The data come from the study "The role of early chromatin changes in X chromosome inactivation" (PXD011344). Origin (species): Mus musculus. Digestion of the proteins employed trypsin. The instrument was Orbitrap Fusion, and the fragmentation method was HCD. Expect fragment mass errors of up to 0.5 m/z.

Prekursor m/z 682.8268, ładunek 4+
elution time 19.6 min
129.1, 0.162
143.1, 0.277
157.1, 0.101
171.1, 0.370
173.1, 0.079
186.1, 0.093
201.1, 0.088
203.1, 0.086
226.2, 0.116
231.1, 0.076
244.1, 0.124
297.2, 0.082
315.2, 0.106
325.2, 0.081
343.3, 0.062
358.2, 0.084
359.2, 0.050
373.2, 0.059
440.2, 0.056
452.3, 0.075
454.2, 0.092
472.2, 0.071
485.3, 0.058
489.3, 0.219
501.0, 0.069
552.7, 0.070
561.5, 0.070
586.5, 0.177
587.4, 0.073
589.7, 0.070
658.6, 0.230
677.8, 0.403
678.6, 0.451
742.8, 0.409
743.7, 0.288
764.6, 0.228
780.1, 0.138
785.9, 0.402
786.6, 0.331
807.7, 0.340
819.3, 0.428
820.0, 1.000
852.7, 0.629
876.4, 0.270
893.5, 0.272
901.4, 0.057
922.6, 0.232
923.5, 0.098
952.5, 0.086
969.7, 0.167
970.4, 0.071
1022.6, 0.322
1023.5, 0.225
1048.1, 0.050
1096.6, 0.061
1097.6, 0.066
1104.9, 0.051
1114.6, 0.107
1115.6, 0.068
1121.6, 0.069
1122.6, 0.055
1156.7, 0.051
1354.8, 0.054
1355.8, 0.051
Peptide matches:
#1 NAASQQDAVTEGAMPAATGKDQPPSTGK, fairly confident
Modified residues: none
Elemental formula: C111H182N34O44S
Calculated mass: 2727.2770 Da
Precursor error: +0.4 ppm
Share of listed intensity explained: 21%
Backbone bonds with an ion: 6 of 27
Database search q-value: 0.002
Protein: Myb-binding protein 1A (Mybbp1a, Q7TPV4)
Position in protein: 1195-1222
Observed mass: 2727.278 Da
Order not shown by the fragments: N1-A2, A3-A8, T10-M14, P15-Q22, P24-K28
Identified fragments: 129.1 (y1-H2O or b3²⁺); 186.1 (b2); 452.3 (y14³⁺); 454.2 (b5-H2O); 489.3 (y5); 586.5 (y6); 587.4 (y6 13C); 677.8 (y14²⁺); 786.6 (b8); 807.7 (y17²⁺ or b17²⁺); 922.6 (y19²⁺); 1354.8 (y14); 1355.8 (y14 13C)